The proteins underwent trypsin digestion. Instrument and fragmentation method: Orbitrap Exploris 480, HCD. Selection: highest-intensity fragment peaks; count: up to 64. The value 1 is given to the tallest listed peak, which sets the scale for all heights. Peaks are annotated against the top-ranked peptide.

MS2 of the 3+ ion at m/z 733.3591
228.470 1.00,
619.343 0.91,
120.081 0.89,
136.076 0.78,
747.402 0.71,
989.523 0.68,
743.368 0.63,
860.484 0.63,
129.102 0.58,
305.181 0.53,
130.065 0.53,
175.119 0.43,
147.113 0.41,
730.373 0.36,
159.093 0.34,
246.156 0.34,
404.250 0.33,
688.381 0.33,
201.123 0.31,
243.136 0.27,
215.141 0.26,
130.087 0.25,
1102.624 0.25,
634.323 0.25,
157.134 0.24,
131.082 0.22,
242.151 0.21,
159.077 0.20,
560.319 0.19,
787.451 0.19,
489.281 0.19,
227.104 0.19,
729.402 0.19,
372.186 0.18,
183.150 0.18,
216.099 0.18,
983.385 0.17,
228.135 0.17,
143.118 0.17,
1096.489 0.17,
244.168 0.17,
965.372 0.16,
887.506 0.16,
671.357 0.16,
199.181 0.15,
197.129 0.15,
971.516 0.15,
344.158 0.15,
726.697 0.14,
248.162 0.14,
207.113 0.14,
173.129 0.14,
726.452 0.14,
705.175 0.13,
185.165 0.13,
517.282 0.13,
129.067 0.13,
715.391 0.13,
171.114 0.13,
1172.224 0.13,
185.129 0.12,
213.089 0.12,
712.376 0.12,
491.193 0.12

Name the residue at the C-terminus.
K, that is, lysine.

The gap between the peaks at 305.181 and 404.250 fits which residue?
The distance between the peaks is 99.069, which fits the residue mass of valine (V), 99.068.

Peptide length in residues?
20 residues in total.

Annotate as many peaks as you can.
147.113 [y(1) +K], 248.162 [y(2) +T], 305.181 [y(3) +G], 404.250 [y(4) +V], 619.343 [y(6) +SQ], 747.402 [y(7) +Q], 860.484 [y(8) +L], 989.523 [y(9) +E], 1102.624 [y(10) +L], 159.077 [b(2) +GT], 491.193 [b(5) +SNM], 983.385 [b(9)], 129.102 [y(1)-H2O], 130.087 [y(1)-NH3], 729.402 [y(7)-H2O], 730.373 [y(7)-NH3], 971.516 [y(9)-H2O], 965.372 [b(9)-H2O], 131.082 [a(2)], 344.158 [int(QSQ)], 372.186 [int(SQVG)], 120.081 [imm F]

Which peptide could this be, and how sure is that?
GTSNMSFEELLELQSQVGTK
Estimated confidence: 99%

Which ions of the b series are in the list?
b2, b5 and b9.

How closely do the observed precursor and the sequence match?
The m/z calculates to 733.3597, so the error is -0.8 ppm.